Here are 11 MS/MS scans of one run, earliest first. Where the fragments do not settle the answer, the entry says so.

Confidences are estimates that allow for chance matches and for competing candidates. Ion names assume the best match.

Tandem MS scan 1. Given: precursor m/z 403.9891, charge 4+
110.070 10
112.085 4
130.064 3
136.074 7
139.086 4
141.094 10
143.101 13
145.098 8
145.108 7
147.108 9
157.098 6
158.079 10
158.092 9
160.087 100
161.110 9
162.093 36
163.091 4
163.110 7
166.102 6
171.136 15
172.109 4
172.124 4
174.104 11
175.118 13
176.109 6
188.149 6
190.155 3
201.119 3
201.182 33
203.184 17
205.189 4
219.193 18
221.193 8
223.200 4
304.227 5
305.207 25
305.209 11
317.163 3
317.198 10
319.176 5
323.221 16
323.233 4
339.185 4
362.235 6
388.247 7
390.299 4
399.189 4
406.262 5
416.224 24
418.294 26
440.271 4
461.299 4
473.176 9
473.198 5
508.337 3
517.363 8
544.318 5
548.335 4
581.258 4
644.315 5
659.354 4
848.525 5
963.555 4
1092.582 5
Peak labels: nothing assigned
Putative peptide: no confident match
Neutral mass: 1611.927 Da

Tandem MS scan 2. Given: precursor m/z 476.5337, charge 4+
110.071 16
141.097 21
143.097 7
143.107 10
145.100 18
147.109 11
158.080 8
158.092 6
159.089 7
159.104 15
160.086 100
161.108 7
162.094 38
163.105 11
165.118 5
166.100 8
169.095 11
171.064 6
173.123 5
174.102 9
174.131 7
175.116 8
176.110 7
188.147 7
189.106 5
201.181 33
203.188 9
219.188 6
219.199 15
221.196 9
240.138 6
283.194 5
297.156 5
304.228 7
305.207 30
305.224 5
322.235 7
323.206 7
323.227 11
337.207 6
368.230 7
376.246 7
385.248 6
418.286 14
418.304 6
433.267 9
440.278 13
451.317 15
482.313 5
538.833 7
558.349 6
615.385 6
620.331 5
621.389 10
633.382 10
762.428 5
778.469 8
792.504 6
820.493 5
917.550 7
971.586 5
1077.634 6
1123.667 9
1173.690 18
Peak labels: y1 = 175.12; y11 = 1173.69; b1 = 418.30; b4 = 633.38; y1-NH3 = 158.09; y3-NH3 = 368.23; y5-NH3 = 621.39; y7-NH3 = 820.49; b3-H2O = 558.35; b4-H2O = 615.39
Putative peptide: (itraq8)-LASGPPAAPAQPRPLR
Estimated probability: 30%
Other contenders: (itraq8)-RGPGTPPARAVVPPAR [15%]
The evidence is split between these peptides.
Neutral mass: 1902.106 Da

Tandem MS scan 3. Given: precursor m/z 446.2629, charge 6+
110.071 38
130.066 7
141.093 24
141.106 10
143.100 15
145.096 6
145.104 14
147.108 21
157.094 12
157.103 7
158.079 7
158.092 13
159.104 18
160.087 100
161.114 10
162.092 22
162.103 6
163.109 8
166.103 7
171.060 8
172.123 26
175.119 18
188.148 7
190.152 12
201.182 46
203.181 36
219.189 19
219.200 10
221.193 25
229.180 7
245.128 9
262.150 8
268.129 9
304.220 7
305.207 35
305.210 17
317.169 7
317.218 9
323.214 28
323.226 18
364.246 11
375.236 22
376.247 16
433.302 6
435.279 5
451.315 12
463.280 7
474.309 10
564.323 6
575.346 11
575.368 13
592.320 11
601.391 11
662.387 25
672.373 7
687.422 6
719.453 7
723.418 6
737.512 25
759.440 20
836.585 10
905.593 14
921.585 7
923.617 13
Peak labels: nothing assigned
Putative peptide: no reliable match
Neutral mass: 2671.534 Da

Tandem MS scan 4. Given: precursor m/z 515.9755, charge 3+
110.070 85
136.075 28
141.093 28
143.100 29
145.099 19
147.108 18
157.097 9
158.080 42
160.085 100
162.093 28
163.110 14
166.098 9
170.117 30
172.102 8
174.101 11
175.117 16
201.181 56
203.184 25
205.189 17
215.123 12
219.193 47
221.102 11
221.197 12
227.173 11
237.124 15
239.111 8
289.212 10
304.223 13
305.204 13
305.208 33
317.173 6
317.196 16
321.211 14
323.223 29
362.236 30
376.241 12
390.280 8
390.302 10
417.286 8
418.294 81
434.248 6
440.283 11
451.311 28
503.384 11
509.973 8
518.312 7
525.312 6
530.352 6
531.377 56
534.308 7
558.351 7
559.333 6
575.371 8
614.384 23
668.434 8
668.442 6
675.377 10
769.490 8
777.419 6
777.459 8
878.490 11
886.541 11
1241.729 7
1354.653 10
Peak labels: y1 = 451.31; y2 = 614.38; y3 = 777.46; y4 = 878.49; b1 = 418.29; b2 = 531.38; b3 = 668.44; b4 = 769.49; b4-H2O^2+ = 376.24; a1 = 390.30; a2 = 503.38; precursor-H2O^3+ = 509.97; immonium H = 110.07; immonium Y = 136.08
Putative peptide: (itraq8)-ILHTYYK(itraq8)
Estimated probability: 85%
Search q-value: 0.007
Neutral mass: 1544.905 Da

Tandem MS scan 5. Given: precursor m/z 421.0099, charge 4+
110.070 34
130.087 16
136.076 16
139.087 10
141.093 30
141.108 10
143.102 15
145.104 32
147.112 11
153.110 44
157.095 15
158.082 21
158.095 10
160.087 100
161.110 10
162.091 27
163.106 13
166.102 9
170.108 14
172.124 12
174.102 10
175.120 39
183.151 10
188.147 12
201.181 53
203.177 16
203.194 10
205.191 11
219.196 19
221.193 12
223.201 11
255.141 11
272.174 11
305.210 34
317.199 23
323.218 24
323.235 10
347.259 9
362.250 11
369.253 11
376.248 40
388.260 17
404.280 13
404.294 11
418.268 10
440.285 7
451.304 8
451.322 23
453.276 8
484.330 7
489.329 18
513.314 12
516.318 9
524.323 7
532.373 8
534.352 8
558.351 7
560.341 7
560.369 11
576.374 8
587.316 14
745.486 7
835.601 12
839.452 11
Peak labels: y1 = 175.12; y8^2+ = 560.34; b1 = 376.25; y1-NH3 = 158.10; y7-NH3^2+ = 516.32; a3 = 534.35; whole tag = 305.21
Putative peptide: (itraq8)-AVSAPSK(itraq8)SLGR
Estimated probability: 35%
Neutral mass: 1680.010 Da

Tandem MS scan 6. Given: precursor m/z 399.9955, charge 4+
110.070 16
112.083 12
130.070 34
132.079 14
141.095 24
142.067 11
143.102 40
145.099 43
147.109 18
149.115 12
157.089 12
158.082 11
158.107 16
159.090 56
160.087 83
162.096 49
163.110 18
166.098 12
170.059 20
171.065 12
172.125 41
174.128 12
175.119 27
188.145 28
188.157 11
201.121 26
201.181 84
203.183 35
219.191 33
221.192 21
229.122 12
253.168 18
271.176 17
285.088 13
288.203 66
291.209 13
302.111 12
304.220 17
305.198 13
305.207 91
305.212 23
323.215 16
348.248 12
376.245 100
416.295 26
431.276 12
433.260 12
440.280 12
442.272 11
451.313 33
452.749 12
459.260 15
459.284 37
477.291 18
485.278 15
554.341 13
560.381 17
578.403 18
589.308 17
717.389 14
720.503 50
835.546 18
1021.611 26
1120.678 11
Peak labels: y1 = 451.31; y3 = 720.50; y4 = 835.55; y5 = 1021.61; y6 = 1120.68; b1 = 376.25; b2 = 477.29; b2-H2O = 459.28; a1 = 348.25; immonium W = 159.09; whole tag = 305.21
Putative peptide: (itraq8)-ATVWDLRK(itraq8)
Estimated probability: 85%
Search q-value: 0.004
Neutral mass: 1595.953 Da

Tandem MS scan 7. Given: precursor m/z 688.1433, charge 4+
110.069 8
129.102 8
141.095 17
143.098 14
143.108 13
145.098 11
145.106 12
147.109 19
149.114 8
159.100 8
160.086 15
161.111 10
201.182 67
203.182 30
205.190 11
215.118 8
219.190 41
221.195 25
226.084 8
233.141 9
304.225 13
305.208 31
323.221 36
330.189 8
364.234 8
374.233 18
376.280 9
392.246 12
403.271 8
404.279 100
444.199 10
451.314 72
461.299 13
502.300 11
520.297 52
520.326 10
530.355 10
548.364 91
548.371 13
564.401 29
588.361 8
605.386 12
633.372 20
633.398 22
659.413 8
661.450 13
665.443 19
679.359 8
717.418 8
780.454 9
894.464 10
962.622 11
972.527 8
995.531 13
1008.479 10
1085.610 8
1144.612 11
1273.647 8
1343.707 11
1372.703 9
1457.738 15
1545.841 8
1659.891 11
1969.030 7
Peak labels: y1 = 451.31; y2 = 548.37; y3 = 661.45; y6^2+ = 502.30; b1 = 404.28; b3 = 588.36; b4 = 717.42; b12^2+ = 995.53; y2-H2O = 530.36; a1 = 376.28; internal PSEPK(itraq8)E = 972.53; whole tag = 305.21
Putative peptide: (itraq8)-VPSEPK(itraq8)ELEENEVIPK(itraq8)
Estimated probability: 90%
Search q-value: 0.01
Neutral mass: 2748.544 Da

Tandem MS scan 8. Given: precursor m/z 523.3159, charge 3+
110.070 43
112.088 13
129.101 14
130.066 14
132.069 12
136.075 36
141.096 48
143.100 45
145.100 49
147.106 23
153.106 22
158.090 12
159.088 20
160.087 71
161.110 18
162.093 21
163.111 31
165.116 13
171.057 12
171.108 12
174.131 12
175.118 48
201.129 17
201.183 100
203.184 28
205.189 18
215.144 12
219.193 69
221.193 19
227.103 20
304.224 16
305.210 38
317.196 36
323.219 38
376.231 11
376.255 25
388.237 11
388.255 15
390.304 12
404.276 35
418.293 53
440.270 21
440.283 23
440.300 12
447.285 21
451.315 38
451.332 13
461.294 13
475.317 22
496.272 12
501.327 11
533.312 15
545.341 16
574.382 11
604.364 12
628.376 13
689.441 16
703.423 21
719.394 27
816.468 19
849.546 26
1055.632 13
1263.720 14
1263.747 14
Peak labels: y1 = 175.12; y4 = 849.55; b1 = 418.29; b2 = 604.36; b3 = 719.39; y1-NH3 = 158.09; a1 = 390.30; immonium W = 159.09; whole tag = 305.21
Putative peptide: (itraq8)-IWDLK(itraq8)ER
Estimated probability: 90%
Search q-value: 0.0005
Neutral mass: 1566.926 Da

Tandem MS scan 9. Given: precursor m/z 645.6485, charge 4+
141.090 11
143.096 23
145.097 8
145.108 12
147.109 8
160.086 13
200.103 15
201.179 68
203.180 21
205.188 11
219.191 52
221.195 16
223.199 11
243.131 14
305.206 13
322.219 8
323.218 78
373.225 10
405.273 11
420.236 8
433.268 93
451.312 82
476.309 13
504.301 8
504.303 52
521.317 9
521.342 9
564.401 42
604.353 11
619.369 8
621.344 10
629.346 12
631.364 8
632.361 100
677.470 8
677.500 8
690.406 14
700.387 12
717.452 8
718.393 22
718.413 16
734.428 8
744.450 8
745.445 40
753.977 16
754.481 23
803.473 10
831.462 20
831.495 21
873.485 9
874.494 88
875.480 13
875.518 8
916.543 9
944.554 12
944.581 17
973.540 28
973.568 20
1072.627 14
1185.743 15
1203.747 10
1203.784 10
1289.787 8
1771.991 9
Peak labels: nothing assigned
Putative peptide: unassigned
Neutral mass: 2578.565 Da

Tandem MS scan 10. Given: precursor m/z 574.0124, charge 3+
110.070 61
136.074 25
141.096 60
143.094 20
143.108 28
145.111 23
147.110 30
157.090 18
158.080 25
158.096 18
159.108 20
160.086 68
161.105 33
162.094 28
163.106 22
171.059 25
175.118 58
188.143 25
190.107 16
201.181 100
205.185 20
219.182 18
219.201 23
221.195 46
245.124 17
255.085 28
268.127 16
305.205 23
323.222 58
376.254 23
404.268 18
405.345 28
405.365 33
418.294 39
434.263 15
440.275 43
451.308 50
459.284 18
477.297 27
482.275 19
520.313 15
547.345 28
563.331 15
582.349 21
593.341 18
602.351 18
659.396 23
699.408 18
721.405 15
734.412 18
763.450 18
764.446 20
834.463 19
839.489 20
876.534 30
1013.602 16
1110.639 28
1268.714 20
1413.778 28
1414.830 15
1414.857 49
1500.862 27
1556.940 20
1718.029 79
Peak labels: nothing assigned
Putative peptide: none found
Neutral mass: 1719.015 Da

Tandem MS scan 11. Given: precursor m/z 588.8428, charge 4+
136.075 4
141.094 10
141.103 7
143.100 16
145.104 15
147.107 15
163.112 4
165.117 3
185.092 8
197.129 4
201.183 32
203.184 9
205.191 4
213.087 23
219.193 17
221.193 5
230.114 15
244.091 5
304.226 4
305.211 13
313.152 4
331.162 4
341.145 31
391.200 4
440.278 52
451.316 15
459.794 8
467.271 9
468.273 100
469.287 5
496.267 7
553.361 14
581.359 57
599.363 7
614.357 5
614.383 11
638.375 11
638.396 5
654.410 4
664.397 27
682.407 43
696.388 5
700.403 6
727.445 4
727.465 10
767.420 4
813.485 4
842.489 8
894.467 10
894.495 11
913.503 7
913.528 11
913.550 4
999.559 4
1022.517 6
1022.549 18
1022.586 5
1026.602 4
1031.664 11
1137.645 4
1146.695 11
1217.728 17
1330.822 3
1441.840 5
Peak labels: nothing assigned
Putative peptide: no confident match
Neutral mass: 2351.342 Da

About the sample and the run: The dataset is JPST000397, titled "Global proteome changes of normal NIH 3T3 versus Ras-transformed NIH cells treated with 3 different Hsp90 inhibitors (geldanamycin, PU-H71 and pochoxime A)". Taxonomy: Mus musculus. An isogenic pair of normal and Ras-transformed NIH-3T3 mouse fibroblasts was used to test how three chemically different Hsp90 inhibitors (geldanamycin, PU-H71, pochoxime A) change the proteome, and whether transformed cells are more sensitive. Cells were treated at IC25 doses or with DMSO for 24 h, and the eight conditions were multiplexed with iTRAQ 8-plex in three biological experiments, each fractionated before LC-MS/MS. Digestion: trypsin. What were the spectra measured on? TripleTOF 5600.